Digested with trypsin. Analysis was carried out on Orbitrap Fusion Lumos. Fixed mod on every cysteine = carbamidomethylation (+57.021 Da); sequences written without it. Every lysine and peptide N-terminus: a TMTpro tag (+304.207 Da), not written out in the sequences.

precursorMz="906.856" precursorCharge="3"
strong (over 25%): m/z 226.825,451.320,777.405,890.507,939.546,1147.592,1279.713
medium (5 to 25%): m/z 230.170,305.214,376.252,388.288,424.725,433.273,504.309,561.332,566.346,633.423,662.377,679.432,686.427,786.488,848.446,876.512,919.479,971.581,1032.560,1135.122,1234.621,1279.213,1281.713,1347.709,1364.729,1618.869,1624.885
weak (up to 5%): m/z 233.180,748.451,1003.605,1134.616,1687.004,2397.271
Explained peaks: {"451.320": "y1 +K", "566.346": "y2 +D", "679.432": "y3 +L", "939.546": "y5 +PY", "686.427": "y6^2 +K", "786.488": "y8^2 +SL", "1687.004": "y9 +D", "971.581": "y12^2 +AAI", "376.252": "b1 +A", "433.273": "b2 +G", "504.309": "b3 +A", "561.332": "b4 +G", "662.377": "b5 +T", "777.405": "b6 +D", "848.446": "b7 +A", "919.479": "b8 +A", "1032.560": "b9 +I", "1147.592": "b10 +D", "1234.621": "b11 +S", "1347.709": "b12 +L", "890.507": "b13^2 +K", "1134.616": "b17^2", "1135.122": "y16-NH3^2", "633.423": "int. SLK", "748.451": "int. DSLK", "305.214": "intact tag"}
Possible identities: {"AGAGTDAAIDSLKPYLDK": "almost certain, 99%"}
Modifications: only the fixed ones | Calculated monoisotopic mass: 2717.5421 Da | Matched intensity: 72% | Backbone bonds with an ion: 16 of 17 | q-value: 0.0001 | Observed mass: 2717.546 Da